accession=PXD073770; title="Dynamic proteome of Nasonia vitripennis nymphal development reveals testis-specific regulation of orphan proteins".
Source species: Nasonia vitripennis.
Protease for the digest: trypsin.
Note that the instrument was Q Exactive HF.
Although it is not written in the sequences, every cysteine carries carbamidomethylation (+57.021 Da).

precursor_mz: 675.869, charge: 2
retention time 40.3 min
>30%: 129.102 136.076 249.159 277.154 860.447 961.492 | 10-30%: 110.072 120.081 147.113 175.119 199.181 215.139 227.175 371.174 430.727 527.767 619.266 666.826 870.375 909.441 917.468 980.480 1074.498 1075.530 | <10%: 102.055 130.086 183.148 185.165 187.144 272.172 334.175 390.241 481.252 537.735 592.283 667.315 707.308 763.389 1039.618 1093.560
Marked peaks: 147.113 y1+ +K; 763.389 y7+; 860.447 y8+ +P; 430.727 y8++; 961.492 y9+ +T; 481.252 y9++; 277.154 b2+ +YL; 390.241 b3+ +I; 917.468 b8+; 129.102 y1-H2O+; 130.086 y1-NH3+; 249.159 a2+; 187.144 int. IT-CO; 199.181 int. LI-CO; 215.139 int. IT; 227.175 int. LI; 136.076 Y immonium
Possible peptides:
1. YLITPSNQSVTK (99%)
Modified residues: none
Calculated monoisotopic mass: 1349.7191 Da
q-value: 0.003
Organism: Nasonia vitripennis
Observed mass: 1349.723 Da
Cleavage: one end was not made by the enzyme
Stretches of unproven order: Y1-L2, S6-Q8, S9-T11